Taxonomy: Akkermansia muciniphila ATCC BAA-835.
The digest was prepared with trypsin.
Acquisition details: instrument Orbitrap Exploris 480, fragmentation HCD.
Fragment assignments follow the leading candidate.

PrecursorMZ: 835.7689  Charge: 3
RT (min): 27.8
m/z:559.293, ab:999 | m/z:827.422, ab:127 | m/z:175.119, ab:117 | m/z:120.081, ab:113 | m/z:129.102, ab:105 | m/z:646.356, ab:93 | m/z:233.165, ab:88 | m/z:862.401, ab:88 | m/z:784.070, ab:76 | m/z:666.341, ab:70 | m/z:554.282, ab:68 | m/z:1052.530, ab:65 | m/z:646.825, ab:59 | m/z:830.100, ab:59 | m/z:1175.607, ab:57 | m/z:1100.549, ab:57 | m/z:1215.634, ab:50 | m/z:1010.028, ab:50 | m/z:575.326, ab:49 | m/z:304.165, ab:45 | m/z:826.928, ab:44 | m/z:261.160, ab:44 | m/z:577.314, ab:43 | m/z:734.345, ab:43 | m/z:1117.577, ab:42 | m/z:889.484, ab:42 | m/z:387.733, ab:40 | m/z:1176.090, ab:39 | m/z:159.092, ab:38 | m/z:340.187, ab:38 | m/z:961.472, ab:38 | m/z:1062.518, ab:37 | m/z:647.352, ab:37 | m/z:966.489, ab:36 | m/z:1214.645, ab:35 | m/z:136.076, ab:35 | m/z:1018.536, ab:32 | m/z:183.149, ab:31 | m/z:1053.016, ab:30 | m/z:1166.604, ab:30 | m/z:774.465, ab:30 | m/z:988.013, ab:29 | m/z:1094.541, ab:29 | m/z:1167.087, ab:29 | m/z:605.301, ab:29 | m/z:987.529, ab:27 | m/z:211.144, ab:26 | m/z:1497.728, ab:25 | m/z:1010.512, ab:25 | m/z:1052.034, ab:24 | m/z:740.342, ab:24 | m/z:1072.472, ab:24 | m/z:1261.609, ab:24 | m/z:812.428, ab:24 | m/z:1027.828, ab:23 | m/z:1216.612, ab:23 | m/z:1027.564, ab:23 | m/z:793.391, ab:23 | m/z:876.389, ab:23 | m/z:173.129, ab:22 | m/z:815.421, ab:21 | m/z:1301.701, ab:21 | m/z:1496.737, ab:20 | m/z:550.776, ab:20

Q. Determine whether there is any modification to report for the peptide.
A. Modifications to report: none.

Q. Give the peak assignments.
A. 175.119: y1 | 575.326: y5 | 646.356: y6 | 774.465: y7 | 387.733: y7(2+) | 889.484: y8 | 1018.536: y9 | 987.529: y17(2+) | 1052.034: y18(2+) | 304.165: b3 | 1214.645: b11 | 1301.701: b12 | 1166.604: y20-NH3(2+) | 1215.634: y21-H2O(2+) | 129.102: a2 | 830.100: precursor-NH3(3+) | 120.081: Imm-F | 159.092: Imm-W

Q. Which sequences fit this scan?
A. GVFVEGRLQLDSWEDKASGQKR
Match probability: 99%

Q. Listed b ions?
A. b3, b11 and b12.

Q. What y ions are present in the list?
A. y1, y5, y6, y7, y8, y9, y17 and y18.